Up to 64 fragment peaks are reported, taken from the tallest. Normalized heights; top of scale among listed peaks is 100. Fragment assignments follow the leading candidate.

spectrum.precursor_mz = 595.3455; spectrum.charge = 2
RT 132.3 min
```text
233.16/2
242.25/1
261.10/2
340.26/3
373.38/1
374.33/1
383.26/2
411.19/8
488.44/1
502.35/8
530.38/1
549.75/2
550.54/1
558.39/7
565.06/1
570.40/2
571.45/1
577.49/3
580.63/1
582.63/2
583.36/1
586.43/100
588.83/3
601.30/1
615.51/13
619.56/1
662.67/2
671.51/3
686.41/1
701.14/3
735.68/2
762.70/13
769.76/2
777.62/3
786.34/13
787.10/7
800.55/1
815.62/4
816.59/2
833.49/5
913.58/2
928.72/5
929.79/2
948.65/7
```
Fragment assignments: 502.35: y4 | 615.51: y5 +I | 762.70: y6 +F | 833.49: y7 +A | 948.65: y8 +D | 815.62: y7-H2O | 340.26: b3-NH3 | 411.19: b4-NH3 | 558.39: b5-NH3 | 671.51: b6-NH3 | 586.43: p-H2O(2+)
ID: QLDAFIELLK
P(correct): 0.99
Modified residues: none
Elemental formula: C56H92N12O16
Error: +0.9 ppm
Cleavages seen: 5 of 9
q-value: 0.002
Protein's organism: Bacillus subtilis
Neutral mass: 1188.676 Da
Order not shown by the fragments: Q1-L2, E7-K10

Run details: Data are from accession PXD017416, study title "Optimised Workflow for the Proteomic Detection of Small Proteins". The sample material stems from Bacillus subtilis subsp. subtilis str. 168. Sample conditions: strain: 168 trp+; material: cells; extract: trypsin digest; method: LTQ Orbitrap Elite, CID. The digesting enzyme was trypsin. Fragmentation | CID. MS2 resolution: low (0.5 m/z tolerance).